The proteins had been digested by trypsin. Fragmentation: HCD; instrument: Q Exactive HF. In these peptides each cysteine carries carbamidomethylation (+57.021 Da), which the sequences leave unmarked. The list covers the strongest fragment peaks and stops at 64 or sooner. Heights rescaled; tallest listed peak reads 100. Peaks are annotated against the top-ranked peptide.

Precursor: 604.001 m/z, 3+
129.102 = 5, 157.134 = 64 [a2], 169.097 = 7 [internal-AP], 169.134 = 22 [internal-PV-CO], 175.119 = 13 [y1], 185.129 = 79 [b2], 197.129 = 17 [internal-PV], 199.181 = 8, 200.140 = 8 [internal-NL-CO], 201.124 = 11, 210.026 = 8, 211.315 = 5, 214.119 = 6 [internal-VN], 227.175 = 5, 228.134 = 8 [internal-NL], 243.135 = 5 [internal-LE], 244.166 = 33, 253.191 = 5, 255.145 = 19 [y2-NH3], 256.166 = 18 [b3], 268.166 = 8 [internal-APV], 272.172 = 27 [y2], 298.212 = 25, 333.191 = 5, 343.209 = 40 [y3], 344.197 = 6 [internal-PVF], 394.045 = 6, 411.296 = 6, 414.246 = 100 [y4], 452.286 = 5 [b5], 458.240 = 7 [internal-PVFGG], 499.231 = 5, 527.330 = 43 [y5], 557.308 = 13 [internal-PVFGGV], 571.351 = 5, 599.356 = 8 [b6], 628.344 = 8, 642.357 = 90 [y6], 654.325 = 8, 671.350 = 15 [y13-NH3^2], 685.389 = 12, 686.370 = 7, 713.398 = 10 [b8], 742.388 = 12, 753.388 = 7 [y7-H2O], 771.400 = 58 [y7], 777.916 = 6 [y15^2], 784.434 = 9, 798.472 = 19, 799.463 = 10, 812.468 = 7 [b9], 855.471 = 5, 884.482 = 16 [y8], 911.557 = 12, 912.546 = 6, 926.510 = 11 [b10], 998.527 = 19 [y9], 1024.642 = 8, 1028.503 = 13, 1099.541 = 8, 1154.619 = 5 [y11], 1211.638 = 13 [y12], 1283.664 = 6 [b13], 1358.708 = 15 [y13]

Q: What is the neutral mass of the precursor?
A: 1808.981 Da, calculated as (m/z − 1.00728) × 3.

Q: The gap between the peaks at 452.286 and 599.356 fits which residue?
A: The gap amounts to 147.070; the matching residue is phenylalanine (F) at residue mass 147.068.

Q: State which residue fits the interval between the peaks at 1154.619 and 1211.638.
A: The gap equals 57.019 and corresponds to glycine (G), which has a residue mass of 57.021.

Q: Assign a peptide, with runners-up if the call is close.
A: AIAPVFGGVNLEDIAAPR - firm
Probably co-isolated: LALLLNVIDPK (2+, m/z 604.88): y2 244.166, b3 298.212, b4 411.296, y6 685.389, y7 798.472, y8 911.557, y9 1024.642